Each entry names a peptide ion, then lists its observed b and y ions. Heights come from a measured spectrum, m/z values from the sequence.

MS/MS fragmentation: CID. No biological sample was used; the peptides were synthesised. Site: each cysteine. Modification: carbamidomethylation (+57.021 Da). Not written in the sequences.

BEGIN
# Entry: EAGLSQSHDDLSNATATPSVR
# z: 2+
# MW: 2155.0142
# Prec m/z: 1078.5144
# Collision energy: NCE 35
| m/z | RA | Ion |
| ---: | ---: | ---: |
| 361.219 | 0.019 | y3 |
| 371.193 | 0.007 | b4 |
| 458.225 | 1.000 | b5 |
| 458.272 | 1.000 | y4 |
| 502.262 | 0.004 | y10++ |
| 559.320 | 0.652 | y5 |
| 577.260 | 0.006 | b11++ |
| 586.283 | 0.036 | b6 |
| 616.318 | 0.003 | y12++ |
| 620.776 | 0.017 | b12++ |
| 630.357 | 0.382 | y6 |
| 673.315 | 0.011 | b7 |
| 673.831 | 0.011 | y13++ |
| 713.316 | 0.026 | b14++ |
| 731.405 | 0.533 | y7 |
| 742.360 | 0.142 | y14++ |
| 785.876 | 0.107 | y15++ |
| 799.358 | 0.001 | b16++ |
| 802.442 | 0.343 | y8 |
| 810.374 | 0.150 | b8 |
| 849.882 | 0.095 | b17++ |
| 849.906 | 0.095 | y16++ |
| 893.422 | 0.436 | y17++ |
| 898.408 | 0.015 | b18++ |
| 916.485 | 0.309 | y9 |
| 925.401 | 0.215 | b9 |
| 949.964 | 0.113 | y18++ |
| 978.474 | 0.595 | y19++ |
| 1003.517 | 0.716 | y10 |
| 1013.993 | 0.190 | y20++ |
| 1040.428 | 0.260 | b10 |
| 1116.601 | 0.579 | y11 |
| 1153.512 | 0.291 | b11 |
| 1231.628 | 0.545 | y12 |
| 1240.544 | 0.118 | b12 |
| 1346.655 | 0.543 | y13 |
| 1354.587 | 0.073 | b13 |
| 1425.624 | 0.205 | b14 |
| 1483.714 | 0.359 | y14 |
| 1526.672 | 0.125 | b15 |
| 1570.746 | 0.451 | y15 |
| 1597.709 | 0.233 | b16 |
| 1698.757 | 0.336 | b17 |
| 1698.804 | 0.336 | y16 |
| 1785.836 | 0.039 | y17 |
| 1795.809 | 0.002 | b18 |
| 1882.841 | 0.010 | b19 |
| 1898.920 | 0.002 | y18 |
| 1955.942 | 0.004 | y19 |
| 1981.910 | 0.049 | b20 |
END

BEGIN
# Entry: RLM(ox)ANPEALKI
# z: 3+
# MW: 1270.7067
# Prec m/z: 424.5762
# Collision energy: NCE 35
| m/z | RA | Ion |
| ---: | ---: | ---: |
| 132.102 | 0.035 | y1 |
| 187.144 | 0.040 | y3++ |
| 209.118 | 0.023 | b3++ |
| 222.663 | 0.003 | y4++ |
| 244.636 | 0.034 | b4++ |
| 260.197 | 0.043 | y2 |
| 270.192 | 0.056 | b2 |
| 287.184 | 0.002 | y5++ |
| 301.658 | 0.234 | b5++ |
| 335.710 | 1.000 | y6++ |
| 350.184 | 0.058 | b6++ |
| 373.281 | 0.060 | y3 |
| 392.732 | 0.053 | y7++ |
| 414.705 | 0.279 | b7++ |
| 417.228 | 0.142 | b3 |
| 428.250 | 0.002 | y8++ |
| 444.318 | 0.280 | y4 |
| 450.224 | 0.108 | b8++ |
| 488.265 | 0.061 | b4 |
| 506.766 | 0.086 | b9++ |
| 558.310 | 0.007 | y10++ |
| 570.813 | 0.256 | b10++ |
| 573.361 | 0.039 | y5 |
| 602.308 | 0.470 | b5 |
| 670.413 | 0.277 | y6 |
| 699.361 | 0.003 | b6 |
| 784.456 | 0.002 | y7 |
| 828.403 | 0.002 | b7 |
| 855.493 | 0.001 | y8 |
| 899.440 | 0.010 | b8 |
| 1012.524 | 0.030 | b9 |
END

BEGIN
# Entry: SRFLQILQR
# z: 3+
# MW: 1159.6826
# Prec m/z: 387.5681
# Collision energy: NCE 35
| m/z | RA | Ion |
| ---: | ---: | ---: |
| 152.092 | 0.006 | y2++ |
| 175.119 | 0.300 | y1 |
| 196.108 | 0.003 | b3++ |
| 208.634 | 0.216 | y3++ |
| 244.140 | 0.019 | b2 |
| 265.176 | 0.214 | y4++ |
| 303.178 | 0.555 | y2 |
| 316.679 | 1.000 | b5++ |
| 329.206 | 0.085 | y5++ |
| 373.221 | 0.994 | b6++ |
| 391.209 | 0.010 | b3 |
| 416.262 | 0.932 | y3 |
| 429.763 | 0.421 | b7++ |
| 459.282 | 0.034 | y7++ |
| 493.793 | 0.056 | b8++ |
| 504.293 | 0.120 | b4 |
| 529.346 | 0.686 | y4 |
| 632.352 | 0.258 | b5 |
| 657.404 | 0.109 | y5 |
| 745.436 | 0.130 | b6 |
| 858.520 | 0.007 | b7 |
| 917.557 | 0.002 | y7 |
END

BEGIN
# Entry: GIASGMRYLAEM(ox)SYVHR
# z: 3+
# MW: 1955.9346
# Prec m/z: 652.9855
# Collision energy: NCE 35
| m/z | RA | Ion |
| ---: | ---: | ---: |
| 242.150 | 0.032 | b3 |
| 287.658 | 0.012 | y4++ |
| 312.178 | 0.095 | y2 |
| 329.182 | 0.025 | b4 |
| 331.174 | 0.020 | y5++ |
| 337.176 | 0.006 | b7++ |
| 386.203 | 0.015 | b5 |
| 404.692 | 0.060 | y6++ |
| 411.246 | 0.111 | y3 |
| 418.708 | 0.017 | b8++ |
| 469.213 | 0.043 | y7++ |
| 475.250 | 0.059 | b9++ |
| 504.732 | 0.063 | y8++ |
| 510.768 | 0.039 | b10++ |
| 517.244 | 0.005 | b6 |
| 561.274 | 0.074 | y9++ |
| 574.310 | 0.119 | y4 |
| 575.290 | 0.111 | b11++ |
| 642.806 | 0.016 | y10++ |
| 648.807 | 0.001 | b12++ |
| 661.342 | 0.138 | y5 |
| 673.345 | 0.027 | b7 |
| 692.323 | 0.048 | b13++ |
| 720.856 | 0.047 | y11++ |
| 773.855 | 0.026 | b14++ |
| 786.377 | 0.066 | y12++ |
| 808.377 | 0.084 | y6 |
| 814.887 | 0.267 | y13++ |
| 823.389 | 0.059 | b15++ |
| 836.408 | 0.058 | b8 |
| 858.403 | 0.579 | y14++ |
| 891.919 | 0.135 | b16++ |
| 893.922 | 1.000 | y15++ |
| 937.420 | 0.048 | y7 |
| 949.492 | 0.073 | b9 |
| 950.464 | 0.036 | y16++ |
| 1008.457 | 0.064 | y8 |
| 1020.530 | 0.058 | b10 |
| 1121.541 | 0.004 | y9 |
| 1149.572 | 0.049 | b11 |
| 1296.608 | 0.003 | b12 |
| 1383.640 | 0.004 | b13 |
| 1645.771 | 0.005 | b15 |
END

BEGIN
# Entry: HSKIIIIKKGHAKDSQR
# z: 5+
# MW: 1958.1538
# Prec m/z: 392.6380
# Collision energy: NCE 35
| m/z | RA | Ion |
| ---: | ---: | ---: |
| 175.119 | 0.002 | y1 |
| 177.100 | 0.007 | b3++ |
| 193.792 | 0.002 | b5+++ |
| 195.608 | 0.060 | y3++ |
| 211.782 | 0.064 | y5+++ |
| 231.487 | 0.002 | b6+++ |
| 233.642 | 0.049 | b4++ |
| 311.880 | 0.052 | b8+++ |
| 317.169 | 0.044 | y5++ |
| 342.853 | 0.009 | y9+++ |
| 346.726 | 0.092 | b6++ |
| 353.193 | 0.254 | b3 |
| 354.578 | 0.083 | b9+++ |
| 373.585 | 0.022 | b10+++ |
| 390.210 | 0.044 | y3 |
| 403.268 | 0.306 | b7++ |
| 466.277 | 0.104 | b4 |
| 467.316 | 0.061 | b8++ |
| 485.649 | 0.078 | b13+++ |
| 505.237 | 0.321 | y4 |
| 523.991 | 0.021 | b14+++ |
| 531.363 | 0.020 | b9++ |
| 536.330 | 0.005 | y14+++ |
| 553.002 | 0.028 | b15+++ |
| 559.874 | 0.015 | b10++ |
| 577.823 | 1.000 | y10++ |
| 579.028 | 0.167 | y15+++ |
| 579.361 | 0.167 | b5 |
| 595.688 | 0.008 | b16+++ |
| 628.404 | 0.004 | b11++ |
| 633.331 | 0.063 | y5 |
| 663.922 | 0.004 | b12++ |
| 690.907 | 0.047 | y12++ |
| 692.445 | 0.051 | b6 |
| 704.369 | 0.069 | y6 |
| 747.449 | 0.009 | y13++ |
| 785.483 | 0.001 | b14++ |
| 805.529 | 0.032 | b7 |
| 841.427 | 0.009 | y7 |
| 898.449 | 0.024 | y8 |
| 911.555 | 0.001 | y16++ |
| 933.624 | 0.001 | b8 |
| 1026.544 | 0.001 | y9 |
END

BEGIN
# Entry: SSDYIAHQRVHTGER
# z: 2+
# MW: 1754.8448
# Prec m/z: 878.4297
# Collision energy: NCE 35
| m/z | RA | Ion |
| ---: | ---: | ---: |
| 290.098 | 0.020 | b3 |
| 304.162 | 0.003 | y2 |
| 361.183 | 0.017 | y3 |
| 387.674 | 0.001 | b7++ |
| 427.733 | 0.004 | y7++ |
| 451.704 | 0.001 | b8++ |
| 453.162 | 0.018 | b4 |
| 462.231 | 0.024 | y4 |
| 529.754 | 0.005 | b9++ |
| 560.292 | 0.026 | y9++ |
| 566.246 | 0.014 | b5 |
| 579.289 | 0.007 | b10++ |
| 595.810 | 0.023 | y10++ |
| 599.290 | 0.043 | y5 |
| 637.283 | 0.007 | b6 |
| 647.818 | 0.008 | b11++ |
| 652.353 | 0.016 | y11++ |
| 698.342 | 0.058 | b12++ |
| 698.358 | 0.058 | y6 |
| 726.853 | 0.012 | b13++ |
| 733.884 | 1.000 | y12++ |
| 774.342 | 0.036 | b7 |
| 791.374 | 0.119 | b14++ |
| 791.398 | 0.119 | y13++ |
| 854.459 | 0.021 | y7 |
| 902.400 | 0.014 | b8 |
| 982.518 | 0.012 | y8 |
| 1058.501 | 0.035 | b9 |
| 1119.577 | 0.004 | y9 |
| 1157.570 | 0.024 | b10 |
| 1190.614 | 0.002 | y10 |
| 1294.629 | 0.035 | b11 |
| 1395.676 | 0.002 | b12 |
| 1452.698 | 0.007 | b13 |
| 1466.761 | 0.001 | y12 |
| 1581.740 | 0.092 | b14 |
| 1581.788 | 0.092 | y13 |
END

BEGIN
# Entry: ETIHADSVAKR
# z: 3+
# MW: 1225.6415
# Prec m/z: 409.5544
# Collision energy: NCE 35
| m/z | RA | Ion |
| ---: | ---: | ---: |
| 152.111 | 0.001 | y2++ |
| 175.119 | 0.166 | y1 |
| 187.629 | 0.032 | y3++ |
| 231.098 | 0.028 | b2 |
| 237.163 | 0.020 | y4++ |
| 276.642 | 0.004 | b5++ |
| 280.679 | 1.000 | y5++ |
| 303.214 | 0.074 | y2 |
| 334.156 | 0.012 | b6++ |
| 338.193 | 0.065 | y6++ |
| 344.182 | 0.028 | b3 |
| 374.251 | 0.479 | y3 |
| 427.206 | 0.017 | b8++ |
| 442.241 | 0.229 | y8++ |
| 462.725 | 0.002 | b9++ |
| 473.319 | 0.027 | y4 |
| 481.241 | 0.033 | b4 |
| 498.783 | 0.232 | y9++ |
| 526.772 | 0.026 | b10++ |
| 549.307 | 0.087 | y10++ |
| 552.278 | 0.005 | b5 |
| 560.352 | 0.010 | y5 |
| 667.305 | 0.066 | b6 |
| 675.378 | 0.009 | y6 |
| 746.416 | 0.001 | y7 |
| 754.337 | 0.007 | b7 |
| 853.405 | 0.001 | b8 |
| 924.442 | 0.002 | b9 |
END

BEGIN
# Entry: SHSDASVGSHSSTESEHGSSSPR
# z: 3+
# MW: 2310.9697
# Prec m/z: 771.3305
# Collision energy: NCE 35
| m/z | RA | Ion |
| ---: | ---: | ---: |
| 225.098 | 0.055 | b2 |
| 272.172 | 0.009 | y2 |
| 312.130 | 0.012 | b3 |
| 359.204 | 0.015 | y3 |
| 364.178 | 0.033 | y7++ |
| 371.162 | 0.008 | b8++ |
| 427.157 | 0.020 | b4 |
| 446.236 | 0.014 | y4 |
| 472.215 | 0.017 | y9++ |
| 483.207 | 0.004 | b10++ |
| 498.194 | 0.046 | b5 |
| 526.723 | 0.004 | b11++ |
| 533.268 | 0.028 | y5 |
| 570.239 | 0.014 | b12++ |
| 585.226 | 0.026 | b6 |
| 587.260 | 0.009 | y11++ |
| 590.289 | 0.132 | y6 |
| 620.763 | 0.013 | b13++ |
| 630.776 | 0.026 | y12++ |
| 674.292 | 0.067 | y13++ |
| 684.295 | 0.063 | b7 |
| 685.284 | 0.023 | b14++ |
| 727.348 | 0.094 | y7 |
| 741.316 | 0.032 | b8 |
| 742.822 | 0.127 | y14++ |
| 786.338 | 0.029 | y15++ |
| 793.322 | 0.047 | b16++ |
| 814.848 | 0.225 | y16++ |
| 828.348 | 0.023 | b9 |
| 856.391 | 0.055 | y8 |
| 861.851 | 0.064 | b17++ |
| 864.383 | 0.064 | y17++ |
| 890.362 | 0.041 | b18++ |
| 907.899 | 0.178 | y18++ |
| 933.878 | 0.006 | b19++ |
| 943.417 | 0.281 | y19++ |
| 943.423 | 0.281 | y9 |
| 965.407 | 0.013 | b10 |
| 977.394 | 0.010 | b20++ |
| 1000.931 | 0.396 | y20++ |
| 1020.910 | 0.016 | b21++ |
| 1044.447 | 1.000 | y21++ |
| 1052.439 | 0.009 | b11 |
| 1069.436 | 0.005 | b22++ |
| 1072.465 | 0.036 | y10 |
| 1112.976 | 0.002 | y22++ |
| 1139.471 | 0.001 | b12 |
| 1173.513 | 0.019 | y11 |
| 1260.545 | 0.023 | y12 |
| 1347.577 | 0.025 | y13 |
| 1369.562 | 0.002 | b14 |
| 1484.636 | 0.009 | y14 |
| 1628.690 | 0.002 | y16 |
END

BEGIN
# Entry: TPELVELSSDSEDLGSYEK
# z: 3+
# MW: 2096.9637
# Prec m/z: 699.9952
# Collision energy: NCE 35
| m/z | RA | Ion |
| ---: | ---: | ---: |
| 199.108 | 0.030 | b2 |
| 220.113 | 0.001 | y3++ |
| 263.629 | 0.003 | y4++ |
| 276.155 | 0.031 | y2 |
| 292.140 | 0.004 | y5++ |
| 328.150 | 0.027 | b3 |
| 348.682 | 0.021 | y6++ |
| 406.195 | 0.054 | y7++ |
| 439.219 | 0.031 | y3 |
| 441.234 | 0.149 | b4 |
| 470.717 | 1.000 | y8++ |
| 514.233 | 0.056 | y9++ |
| 526.251 | 0.567 | y4 |
| 540.303 | 0.274 | b5 |
| 571.746 | 0.048 | y10++ |
| 583.272 | 0.573 | y5 |
| 615.262 | 0.073 | y11++ |
| 658.778 | 0.069 | y12++ |
| 669.345 | 0.252 | b6 |
| 715.320 | 0.016 | y13++ |
| 779.841 | 0.033 | y14++ |
| 782.429 | 0.338 | b7 |
| 811.383 | 0.340 | y7 |
| 829.376 | 0.035 | y15++ |
| 869.461 | 0.103 | b8 |
| 885.918 | 0.021 | y16++ |
| 940.426 | 0.101 | y8 |
| 950.439 | 0.033 | y17++ |
| 956.494 | 0.030 | b9 |
| 998.965 | 0.005 | y18++ |
| 1027.458 | 0.055 | y9 |
| 1071.520 | 0.171 | b10 |
| 1142.485 | 0.013 | y10 |
| 1158.552 | 0.048 | b11 |
| 1229.517 | 0.018 | y11 |
| 1287.595 | 0.010 | b12 |
| 1316.549 | 0.004 | y12 |
| 1402.622 | 0.201 | b13 |
| 1515.706 | 0.009 | b14 |
| 1558.676 | 0.001 | y14 |
END

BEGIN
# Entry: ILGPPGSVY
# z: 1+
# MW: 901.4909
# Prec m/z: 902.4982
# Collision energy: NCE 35
| m/z | RA | Ion |
| ---: | ---: | ---: |
| 281.150 | 0.001 | y2 |
| 368.182 | 0.002 | y3 |
| 381.250 | 0.004 | b4 |
| 478.302 | 0.009 | b5 |
| 522.256 | 0.075 | y5 |
| 535.324 | 0.043 | b6 |
| 619.309 | 0.716 | y6 |
| 622.356 | 0.146 | b7 |
| 676.330 | 1.000 | y7 |
| 721.424 | 0.667 | b8 |
| 789.414 | 0.040 | y8 |
END

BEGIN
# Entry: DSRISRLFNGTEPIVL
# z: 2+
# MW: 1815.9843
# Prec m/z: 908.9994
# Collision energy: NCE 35
| m/z | RA | Ion |
| ---: | ---: | ---: |
| 344.254 | 0.005 | y3 |
| 359.167 | 0.017 | b3 |
| 441.307 | 0.031 | y4 |
| 472.251 | 0.014 | b4 |
| 488.272 | 0.035 | b8++ |
| 545.294 | 0.029 | b9++ |
| 559.283 | 0.023 | b5 |
| 570.350 | 0.020 | y5 |
| 573.804 | 0.034 | b10++ |
| 624.328 | 0.031 | b11++ |
| 671.397 | 0.032 | y6 |
| 673.377 | 0.016 | y12++ |
| 688.849 | 0.136 | b12++ |
| 715.385 | 0.036 | b6 |
| 728.419 | 0.048 | y7 |
| 729.919 | 0.044 | y13++ |
| 737.376 | 0.038 | b13++ |
| 793.918 | 0.098 | b14++ |
| 807.970 | 0.072 | y14++ |
| 828.469 | 0.043 | b7 |
| 843.452 | 0.304 | b15++ |
| 851.486 | 1.000 | y15++ |
| 975.537 | 0.025 | b8 |
| 989.530 | 0.034 | y9 |
| 1089.580 | 0.031 | b9 |
| 1102.614 | 0.013 | y10 |
| 1146.601 | 0.012 | b10 |
| 1247.649 | 0.013 | b11 |
| 1258.715 | 0.016 | y11 |
| 1345.747 | 0.016 | y12 |
| 1376.692 | 0.012 | b12 |
| 1458.832 | 0.032 | y13 |
| 1473.745 | 0.002 | b13 |
| 1586.828 | 0.001 | b14 |
END

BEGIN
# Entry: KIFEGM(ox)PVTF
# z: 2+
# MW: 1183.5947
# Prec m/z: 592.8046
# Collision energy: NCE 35
| m/z | RA | Ion |
| ---: | ---: | ---: |
| 166.086 | 0.007 | y1 |
| 242.186 | 0.025 | b2 |
| 267.134 | 0.628 | y2 |
| 288.163 | 0.003 | b5++ |
| 366.202 | 0.006 | y3 |
| 389.255 | 0.101 | b3 |
| 410.207 | 0.016 | b7++ |
| 459.741 | 0.093 | b8++ |
| 463.255 | 0.862 | y4 |
| 510.265 | 0.870 | b9++ |
| 518.297 | 0.209 | b4 |
| 575.319 | 0.109 | b5 |
| 610.291 | 0.026 | y5 |
| 667.312 | 0.120 | y6 |
| 722.354 | 0.938 | b6 |
| 796.355 | 0.123 | y7 |
| 819.407 | 0.009 | b7 |
| 918.475 | 1.000 | b8 |
| 943.423 | 0.052 | y8 |
| 1019.523 | 0.386 | b9 |
| 1056.507 | 0.003 | y9 |
END

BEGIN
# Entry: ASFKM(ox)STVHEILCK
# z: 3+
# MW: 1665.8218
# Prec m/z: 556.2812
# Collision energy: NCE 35
| m/z | RA | Ion |
| ---: | ---: | ---: |
| 159.076 | 0.011 | b2 |
| 267.159 | 0.026 | y4++ |
| 291.141 | 0.023 | b5++ |
| 306.145 | 0.007 | b3 |
| 307.143 | 0.115 | y2 |
| 331.681 | 0.029 | y5++ |
| 385.181 | 0.047 | b7++ |
| 400.210 | 1.000 | y6++ |
| 420.228 | 0.167 | y3 |
| 434.240 | 0.072 | b4 |
| 434.715 | 0.072 | b8++ |
| 449.744 | 0.114 | y7++ |
| 500.268 | 0.097 | y8++ |
| 533.312 | 0.862 | y4 |
| 543.784 | 0.109 | y9++ |
| 567.766 | 0.191 | b10++ |
| 581.275 | 0.060 | b5 |
| 617.302 | 0.474 | y10++ |
| 624.308 | 0.206 | b11++ |
| 662.354 | 0.579 | y5 |
| 668.307 | 0.127 | b6 |
| 680.850 | 0.445 | b12++ |
| 681.349 | 0.445 | y11++ |
| 754.884 | 0.351 | y12++ |
| 760.865 | 0.364 | b13++ |
| 769.355 | 0.194 | b7 |
| 798.400 | 0.083 | y13++ |
| 799.413 | 0.312 | y6 |
| 868.423 | 0.287 | b8 |
| 898.482 | 0.078 | y7 |
| 999.529 | 0.006 | y8 |
| 1005.482 | 0.024 | b9 |
| 1086.561 | 0.011 | y9 |
| 1134.525 | 0.006 | b10 |
| 1247.609 | 0.010 | b11 |
| 1360.693 | 0.004 | b12 |
END